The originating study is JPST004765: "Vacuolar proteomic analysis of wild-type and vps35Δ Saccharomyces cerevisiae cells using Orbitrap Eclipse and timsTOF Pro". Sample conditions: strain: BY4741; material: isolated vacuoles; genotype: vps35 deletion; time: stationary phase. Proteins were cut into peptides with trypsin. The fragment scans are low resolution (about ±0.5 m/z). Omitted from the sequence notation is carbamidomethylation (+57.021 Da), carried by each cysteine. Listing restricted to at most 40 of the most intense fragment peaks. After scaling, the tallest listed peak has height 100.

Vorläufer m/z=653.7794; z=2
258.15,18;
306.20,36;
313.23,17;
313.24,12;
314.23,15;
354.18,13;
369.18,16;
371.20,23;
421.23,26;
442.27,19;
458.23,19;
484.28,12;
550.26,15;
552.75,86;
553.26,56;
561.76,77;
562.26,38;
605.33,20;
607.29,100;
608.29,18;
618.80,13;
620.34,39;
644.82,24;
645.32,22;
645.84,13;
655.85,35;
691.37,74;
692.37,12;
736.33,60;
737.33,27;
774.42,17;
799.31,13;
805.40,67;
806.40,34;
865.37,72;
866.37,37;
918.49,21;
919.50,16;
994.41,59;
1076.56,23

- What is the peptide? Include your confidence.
  AIQEEEGEDMR [99%]

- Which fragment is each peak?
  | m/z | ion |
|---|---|
| 306.20 | y2 +MR |
| 421.23 | y3 +D |
| 550.26 | y4 +E |
| 607.29 | y5 +G |
| 736.33 | y6 +E |
| 865.37 | y7 +E |
| 994.41 | y8 +E |
| 561.76 | y9++ +Q |
| 313.23 | b3 +AIQ |
| 442.27 | b4 +E |
| 553.26 | b5-H2O |
| 644.82 | prec-H2O++ |
| 608.29 | y5 isotope |
| 737.33 | y6 isotope |
| 866.37 | y7 isotope |

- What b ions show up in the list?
  b3 and b4.

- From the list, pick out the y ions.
  y2, y3, y4, y5, y6, y7, y8 and y9.